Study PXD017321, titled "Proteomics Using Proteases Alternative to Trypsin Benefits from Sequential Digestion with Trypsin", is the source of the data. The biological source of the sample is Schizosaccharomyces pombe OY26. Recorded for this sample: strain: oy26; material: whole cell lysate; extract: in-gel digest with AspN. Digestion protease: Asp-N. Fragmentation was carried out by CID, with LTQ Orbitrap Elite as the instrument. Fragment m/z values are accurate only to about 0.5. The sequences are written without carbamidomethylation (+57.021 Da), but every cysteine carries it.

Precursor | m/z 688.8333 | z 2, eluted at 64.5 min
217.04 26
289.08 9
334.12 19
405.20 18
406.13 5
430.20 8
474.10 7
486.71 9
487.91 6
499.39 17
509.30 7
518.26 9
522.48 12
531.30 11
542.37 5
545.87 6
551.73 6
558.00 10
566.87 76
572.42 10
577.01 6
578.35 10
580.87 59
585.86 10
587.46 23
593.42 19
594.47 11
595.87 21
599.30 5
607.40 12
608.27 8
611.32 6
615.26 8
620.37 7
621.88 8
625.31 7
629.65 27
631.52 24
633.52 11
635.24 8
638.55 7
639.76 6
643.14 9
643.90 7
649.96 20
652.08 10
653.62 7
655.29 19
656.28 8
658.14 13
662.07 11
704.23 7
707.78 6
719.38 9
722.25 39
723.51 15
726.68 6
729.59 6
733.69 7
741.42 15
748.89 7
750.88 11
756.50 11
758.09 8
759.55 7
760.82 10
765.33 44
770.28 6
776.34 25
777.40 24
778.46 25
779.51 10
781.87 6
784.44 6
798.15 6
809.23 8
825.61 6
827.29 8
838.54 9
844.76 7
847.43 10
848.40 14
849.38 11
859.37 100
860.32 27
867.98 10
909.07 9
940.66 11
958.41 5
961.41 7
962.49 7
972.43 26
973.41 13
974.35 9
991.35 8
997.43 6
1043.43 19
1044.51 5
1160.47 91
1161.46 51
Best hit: DAFALHERGYPT 0.99
PTMs: none; Formula: C62H89N17O19; Calculated mass: 1375.6521 Da; Precursor error: -0.0 ppm; Share of listed intensity explained: 42%; Backbone bonds with an ion: 9 of 11; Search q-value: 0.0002; Protein match: Glutamate synthase [NADH] (glt1, Q9C102); Location: 841-852; Precursor neutral mass: 1375.652 Da; Residues whose order the peaks leave open: R8-G9, P11-T12
Fragment assignments: 217.04 y2, 334.12 b3, 405.20 b4, 406.13 b4 isotope, 430.20 y7++, 486.71 y8++, 518.26 b5, 580.87 b10++, 595.87 y10++, 631.52 y11++, 655.29 b6, 656.28 b6 isotope, 704.23 y6-H2O, 722.25 y6, 784.44 b7, 859.37 y7, 860.32 y7 isotope, 972.43 y8, 973.41 y8 isotope, 997.43 b9, 1043.43 y9, 1044.51 y9 isotope, 1160.47 b10, 1161.46 b10 isotope